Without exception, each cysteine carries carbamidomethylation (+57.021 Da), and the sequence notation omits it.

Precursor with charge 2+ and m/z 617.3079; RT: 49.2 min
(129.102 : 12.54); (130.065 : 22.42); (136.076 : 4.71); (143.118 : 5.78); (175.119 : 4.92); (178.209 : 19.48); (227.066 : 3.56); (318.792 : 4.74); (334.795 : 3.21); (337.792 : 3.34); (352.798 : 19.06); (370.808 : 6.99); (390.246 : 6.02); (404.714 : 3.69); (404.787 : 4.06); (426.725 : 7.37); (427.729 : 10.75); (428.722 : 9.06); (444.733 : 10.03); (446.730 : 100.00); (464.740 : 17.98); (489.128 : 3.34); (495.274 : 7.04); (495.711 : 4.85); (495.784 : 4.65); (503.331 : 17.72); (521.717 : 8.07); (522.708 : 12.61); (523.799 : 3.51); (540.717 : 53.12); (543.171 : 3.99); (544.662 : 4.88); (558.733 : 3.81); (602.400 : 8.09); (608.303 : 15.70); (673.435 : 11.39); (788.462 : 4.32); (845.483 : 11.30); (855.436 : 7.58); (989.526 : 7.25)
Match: EDGSGDAVLSRK [99%]
Modifications: none
Molecular formula: C49H84N16O21
Calculated mass: 1232.5997 Da
Matched intensity: 23%
Bonds covered: 7 of 11
Peak annotations:
- y1-18, 129.102
- b2-18, 227.066
- y3, 390.246
- y10(2+), 495.274
- y4, 503.331
- b6-18, 543.171
- y5, 602.400
- prec-18(2+), 608.303
- y6, 673.435
- y7, 788.462
- y8, 845.483
- y10, 989.526

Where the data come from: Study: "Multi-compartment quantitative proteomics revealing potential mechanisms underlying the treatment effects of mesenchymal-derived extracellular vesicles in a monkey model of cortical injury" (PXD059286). Source species: Macaca mulatta. The protein sample was treated with trypsin for digestion. Acquired on Orbitrap Fusion Lumos with HCD.